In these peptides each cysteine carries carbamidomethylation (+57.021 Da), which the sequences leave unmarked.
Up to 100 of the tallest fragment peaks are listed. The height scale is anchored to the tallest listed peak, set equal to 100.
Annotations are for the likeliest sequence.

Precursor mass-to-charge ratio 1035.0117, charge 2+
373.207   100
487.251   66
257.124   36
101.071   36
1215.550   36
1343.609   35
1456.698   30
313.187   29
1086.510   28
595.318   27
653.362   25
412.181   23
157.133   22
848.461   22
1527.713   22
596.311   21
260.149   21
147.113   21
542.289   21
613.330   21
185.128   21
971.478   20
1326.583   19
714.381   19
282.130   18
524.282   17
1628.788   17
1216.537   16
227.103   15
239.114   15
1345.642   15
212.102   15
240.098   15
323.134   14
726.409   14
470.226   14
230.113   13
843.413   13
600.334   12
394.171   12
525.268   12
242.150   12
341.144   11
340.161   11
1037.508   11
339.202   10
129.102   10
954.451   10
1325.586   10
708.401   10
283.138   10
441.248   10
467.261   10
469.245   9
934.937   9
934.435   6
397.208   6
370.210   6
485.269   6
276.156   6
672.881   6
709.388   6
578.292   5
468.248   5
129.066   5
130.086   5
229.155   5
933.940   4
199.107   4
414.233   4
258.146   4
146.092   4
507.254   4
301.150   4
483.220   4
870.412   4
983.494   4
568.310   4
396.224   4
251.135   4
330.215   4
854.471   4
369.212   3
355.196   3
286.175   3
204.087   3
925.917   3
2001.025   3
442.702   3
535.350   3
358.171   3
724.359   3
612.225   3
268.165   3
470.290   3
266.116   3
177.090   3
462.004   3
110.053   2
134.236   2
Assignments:
- 101.071: immonium Q
- 129.102: y(1)-18
- 130.086: y(1)-17
- 147.113: y(1)
- 157.133: a(2)
- 185.128: b(2)
- 199.107: int. PE-28
- 212.102: int. NP
- 227.103: int. PE
- 230.113: int. QT
- 242.150: int. LQ
- 257.124: int. QQ
- 258.146: y(2)-18
- 268.165: int. TAL-18
- 276.156: y(2)
- 283.138: int. QTA-18
- 286.175: int. TAL
- 301.150: int. QTA
- 313.187: b(3)
- 323.134: int. NPE-18
- 340.161: int. QQT-18
- 341.144: int. NPE
- 355.196: y(3)-18
- 358.171: int. QQT
- 370.210: int. LQQ
- 373.207: y(3)
- 414.233: int. QTAL
- 441.248: b(4)
- 469.245: y(4)-18
- 470.226: y(4)-17
- 487.251: y(4)
- 524.282: b(5)-18
- 525.268: b(5)-17
- 542.289: b(5)
- 595.318: b(6)-18
- 596.311: b(6)-17
- 600.334: y(5)
- 613.330: b(6)
- 708.401: b(7)-18
- 709.388: b(7)-17
- 714.381: y(6)
- 726.409: b(7)
- 843.413: y(7)
- 854.471: b(8)
- 870.412: y(15)-17^2+
- 933.940: y(16)-18^2+
- 934.435: y(16)-17^2+
- 934.937: y(16)-17^2+ iso1
- 954.451: y(8)-17
- 971.478: y(8)
- 1086.510: y(9)
- 1215.550: y(10)
- 1325.586: y(11)-18
- 1326.583: y(11)-17
- 1343.609: y(11)
- 1456.698: y(12)
- 1527.713: y(13)
- 1628.788: y(14)
Top candidate: ALQQTALQEDQENINPEK - 99%
Calculated monoisotopic mass: 2068.0073 Da
Mass error: +0.8 ppm
Intensity explained: 75%
Bond coverage: 16 of 17
From protein: Cyclin-A2 (CCNA2, P20248)
Residues: 20-37
Organism: Homo sapiens
Residues whose order the peaks leave open: A1-L2

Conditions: The origin of the sample is Homo sapiens. Sample details: extract: multidrug inhibitor bead kinase enrichment; method: 2 m monolithic silica-C18 column, Q Exactive. Spectra were acquired by HCD fragmentation.